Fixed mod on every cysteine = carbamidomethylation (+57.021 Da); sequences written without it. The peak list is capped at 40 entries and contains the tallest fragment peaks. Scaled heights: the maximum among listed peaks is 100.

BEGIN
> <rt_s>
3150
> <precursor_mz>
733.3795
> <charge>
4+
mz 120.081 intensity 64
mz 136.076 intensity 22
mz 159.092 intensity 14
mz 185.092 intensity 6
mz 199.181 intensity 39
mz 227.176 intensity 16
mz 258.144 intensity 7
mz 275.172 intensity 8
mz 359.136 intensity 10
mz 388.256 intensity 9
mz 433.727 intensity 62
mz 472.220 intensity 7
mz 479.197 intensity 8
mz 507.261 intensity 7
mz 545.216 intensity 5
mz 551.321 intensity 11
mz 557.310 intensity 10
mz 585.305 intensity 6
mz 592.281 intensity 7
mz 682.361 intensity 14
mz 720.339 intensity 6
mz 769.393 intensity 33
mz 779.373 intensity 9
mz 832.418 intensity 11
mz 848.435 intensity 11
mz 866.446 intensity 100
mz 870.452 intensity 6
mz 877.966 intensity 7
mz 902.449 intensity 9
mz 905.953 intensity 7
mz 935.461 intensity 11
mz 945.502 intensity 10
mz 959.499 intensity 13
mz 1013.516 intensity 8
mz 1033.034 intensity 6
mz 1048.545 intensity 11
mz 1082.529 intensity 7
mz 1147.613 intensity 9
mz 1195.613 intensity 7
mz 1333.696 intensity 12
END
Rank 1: LLDGWWVIRKDDVTGYFPSMYLQK, very likely
Precursor error: +1.8 ppm; Observed mass: 2929.489 Da
Labelled peaks:
imm(F) 120.081
imm(Y) 136.076
imm(W) 159.092
int PS 185.092
a2 199.181
b2 227.176
y2-NH3 258.144
y2 275.172
int DGW 359.136
y3 388.256
y7^2 433.727
int LDGW 472.220
int PSMY 479.197
y8^2 507.261
int DGWW 545.216
y4 551.321
a5 557.310
b5 585.305
int PSMYL 592.281
y5 682.361
int PSMYLQ 720.339
y6 769.393
y7 866.446
b7 870.452
b15^2 877.966
b16^2 959.499
y8 1013.516
b17^2 1033.034

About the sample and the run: The sample is from Homo sapiens. Protease: trypsin. Peptide fragmentation: HCD.